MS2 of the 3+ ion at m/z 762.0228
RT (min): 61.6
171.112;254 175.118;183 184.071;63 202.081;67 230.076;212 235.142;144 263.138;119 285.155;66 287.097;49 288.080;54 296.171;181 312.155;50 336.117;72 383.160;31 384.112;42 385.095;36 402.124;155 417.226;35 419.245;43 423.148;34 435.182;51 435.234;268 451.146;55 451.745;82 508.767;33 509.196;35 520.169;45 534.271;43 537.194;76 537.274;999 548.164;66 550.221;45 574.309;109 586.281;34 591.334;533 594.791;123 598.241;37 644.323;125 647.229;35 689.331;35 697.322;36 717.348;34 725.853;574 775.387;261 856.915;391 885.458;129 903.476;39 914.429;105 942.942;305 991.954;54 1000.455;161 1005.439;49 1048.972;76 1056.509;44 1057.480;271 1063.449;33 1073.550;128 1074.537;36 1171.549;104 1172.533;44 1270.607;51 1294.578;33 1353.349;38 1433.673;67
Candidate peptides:
1. GINDGDYVYVDGNPVDRPYR [firm]
Calculated mass: 2283.0556 Da | Share of listed intensity explained: 88% | Observed mass: 2283.047 Da
Explained peaks:
- 537.27: y9^2+
- 725.85: y12^2+
- 591.33: y4
- 856.92: y14^2+
- 942.94: y16^2+
- 1057.48: y18^2+
- 435.23: y3
- 775.39: y13^2+
- 171.11: b2
- 230.08: int. ND
- 175.12: y1
- 296.17: y4^2+
- 1000.46: y17^2+
- 402.12: int. NDGD
- 235.14: int. YV-28
- 885.46: y7-17
- 1073.55: y9
- 644.32: y11^2+
- 594.79: y10^2+
- 263.14: int. YV
- 574.31: y4-17
- 914.43: y15^2+
- 1171.55: y10-17
- 451.75: y7^2+
- 1048.97: y18-17^2+
- 336.12: int. GDY
- 202.08: int. ND-28
- 1433.67: y12-17
- 285.16: b3
- 451.15: int. DGDY
- 288.08: int. DGD
- 991.95: y17-17^2+
- 435.18: int. GDYV
- 1270.61: y11-17
- 312.16: int. PVD
- 287.10: int. NDG
- 1056.51: y9-17
- 689.33: y5-17
- 586.28: y10-17^2+
- 717.35: y12-17^2+
- 508.77: y8^2+
- 383.16: b4-17

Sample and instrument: organism=Nitrospira moscoviensis. The sample: run type: fraction series; strain: M-1; genome: NZ_CP011801.1; material: cells; medium: NOB mineral salts medium with nitrite; setting: membrane bioreactor, steady state; extract: soluble protein fraction, high pH reversed-phase fractionated; fraction: high pH fraction 8. Digestion: trypsin. The instrument in this experiment was Q Exactive.